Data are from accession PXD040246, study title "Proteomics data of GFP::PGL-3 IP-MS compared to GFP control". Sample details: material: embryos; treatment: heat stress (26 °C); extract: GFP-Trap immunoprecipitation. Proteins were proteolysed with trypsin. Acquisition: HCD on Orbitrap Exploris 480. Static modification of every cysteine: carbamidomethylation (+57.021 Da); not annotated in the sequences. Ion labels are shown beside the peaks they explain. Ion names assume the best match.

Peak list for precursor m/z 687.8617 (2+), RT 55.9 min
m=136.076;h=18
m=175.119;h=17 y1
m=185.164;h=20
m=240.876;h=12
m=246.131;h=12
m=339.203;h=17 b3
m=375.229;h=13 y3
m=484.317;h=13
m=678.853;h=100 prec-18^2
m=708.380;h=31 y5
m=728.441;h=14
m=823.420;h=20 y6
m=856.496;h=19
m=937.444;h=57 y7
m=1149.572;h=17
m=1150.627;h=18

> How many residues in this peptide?
11 residues.

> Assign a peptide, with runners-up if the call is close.
QPLVNDWFSLR
Assignment confidence: very strong

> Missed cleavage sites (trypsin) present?
It has none.

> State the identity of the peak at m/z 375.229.
That's y3 at m/z 375.229, in other words the last 3 residues (SLR), charge 1+.

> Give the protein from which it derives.
GPI inositol-deacylase (pgap-1, Q22561), residues 212 to 222.

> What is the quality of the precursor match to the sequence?
Theory gives m/z 687.8619; the error is then -0.2 ppm.